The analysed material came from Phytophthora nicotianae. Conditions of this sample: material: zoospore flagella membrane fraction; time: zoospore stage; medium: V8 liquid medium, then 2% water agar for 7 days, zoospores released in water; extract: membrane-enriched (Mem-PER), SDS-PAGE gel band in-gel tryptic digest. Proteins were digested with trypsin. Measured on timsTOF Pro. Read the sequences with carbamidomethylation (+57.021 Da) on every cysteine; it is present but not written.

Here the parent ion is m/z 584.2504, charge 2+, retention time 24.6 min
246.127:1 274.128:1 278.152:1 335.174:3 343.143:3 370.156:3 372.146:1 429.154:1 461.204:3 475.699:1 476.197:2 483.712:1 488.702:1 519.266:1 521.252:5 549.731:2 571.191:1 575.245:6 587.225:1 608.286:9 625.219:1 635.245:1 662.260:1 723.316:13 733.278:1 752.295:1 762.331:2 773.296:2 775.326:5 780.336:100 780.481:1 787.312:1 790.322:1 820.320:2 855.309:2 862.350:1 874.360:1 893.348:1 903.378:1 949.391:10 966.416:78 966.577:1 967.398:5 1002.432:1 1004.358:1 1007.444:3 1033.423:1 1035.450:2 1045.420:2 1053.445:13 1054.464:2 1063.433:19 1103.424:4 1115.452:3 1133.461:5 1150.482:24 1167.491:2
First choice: NSWGDSWGMK
Conf.: 0.99
Mods: none
Molecular formula: C51H70N14O16S
Theoretical neutral mass: 1166.4815 Da
Precursor mass error: +4.1 ppm
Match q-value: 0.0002
Interpreted peaks:
246.127 1 unassigned
274.128 1 unassigned
278.152 1 y2
335.174 3 y3
343.143 3 unassigned
370.156 3 b3-H2O
372.146 1 unassigned
429.154 1 unassigned
461.204 3 unassigned
475.699 1 unassigned
476.197 2 unassigned
483.712 1 y8²⁺
488.702 1 unassigned
519.266 1 unassigned
521.252 5 y4
549.731 2 unassigned
571.191 1 unassigned
575.245 6 precursor-H2O²⁺
587.225 1 unassigned
608.286 9 y5
625.219 1 unassigned
635.245 1 unassigned
662.260 1 unassigned
723.316 13 y6
733.278 1 unassigned
752.295 1 unassigned
762.331 2 y7-H2O
773.296 2 unassigned
775.326 5 unassigned
780.336 100 y7
780.481 1 unassigned
787.312 1 unassigned
790.322 1 unassigned
820.320 2 unassigned
855.309 2 unassigned
862.350 1 unassigned
874.360 1 unassigned
893.348 1 unassigned
903.378 1 unassigned
949.391 10 y8-NH3
966.416 78 y8
966.577 1 unassigned
967.398 5 unassigned
1002.432 1 unassigned
1004.358 1 b9-NH3
1007.444 3 unassigned
1033.423 1 unassigned
1035.450 2 y9-H2O
1045.420 2 unassigned
1053.445 13 y9
1054.464 2 unassigned
1063.433 19 unassigned
1103.424 4 unassigned
1115.452 3 unassigned
1133.461 5 unassigned
1150.482 24 unassigned
1167.491 2 precursor